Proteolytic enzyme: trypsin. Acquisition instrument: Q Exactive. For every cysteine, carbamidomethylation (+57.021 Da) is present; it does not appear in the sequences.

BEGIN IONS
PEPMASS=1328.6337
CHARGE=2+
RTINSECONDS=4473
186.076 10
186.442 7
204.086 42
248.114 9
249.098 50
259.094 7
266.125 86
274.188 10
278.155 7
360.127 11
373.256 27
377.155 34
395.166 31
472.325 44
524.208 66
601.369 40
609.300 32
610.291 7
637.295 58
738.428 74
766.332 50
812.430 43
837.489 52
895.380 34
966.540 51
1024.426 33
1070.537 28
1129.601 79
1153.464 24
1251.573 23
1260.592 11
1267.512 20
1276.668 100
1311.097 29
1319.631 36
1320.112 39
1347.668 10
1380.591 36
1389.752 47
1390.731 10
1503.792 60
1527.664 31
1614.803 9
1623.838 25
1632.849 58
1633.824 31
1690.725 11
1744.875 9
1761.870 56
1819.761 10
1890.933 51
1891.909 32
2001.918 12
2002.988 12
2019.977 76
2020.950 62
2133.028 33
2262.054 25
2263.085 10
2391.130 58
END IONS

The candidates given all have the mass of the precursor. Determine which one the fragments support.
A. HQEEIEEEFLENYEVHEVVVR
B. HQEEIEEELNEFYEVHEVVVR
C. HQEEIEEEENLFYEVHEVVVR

C, sequence HQEEIEEEENLFYEVHEVVVR. Matched b and y ions per candidate: 25 for A, 28 for B and 31 for C.

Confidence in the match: very high
Assigned peaks:
1276.668 → y10
266.125 → b2
1129.601 → y9
2019.977 → y16
738.428 → y6
524.208 → b4
1503.792 → y12
2391.130 → y19
637.295 → b5
1632.849 → y13
1761.870 → y14
837.489 → y7
966.540 → y8
1890.933 → y15
249.098 → b2-NH3
766.332 → b6
1389.752 → y11
472.325 → y4
601.369 → y5
1320.112 → p-NH3²⁺
1319.631 → p-H2O²⁺
1380.591 → b11
895.380 → b7
377.155 → b3-H2O
2133.028 → y17
1024.426 → b8
609.300 → a5
395.166 → b3
1527.664 → b12
373.256 → y3
2262.054 → y18
1153.464 → b9
1251.573 → y20-NH3²⁺
1267.512 → b10
1690.725 → b13
274.188 → y2
1819.761 → b14
1744.875 → y14-NH3
1614.803 → y13-H2O
248.114 → b2-H2O
259.094 → int EE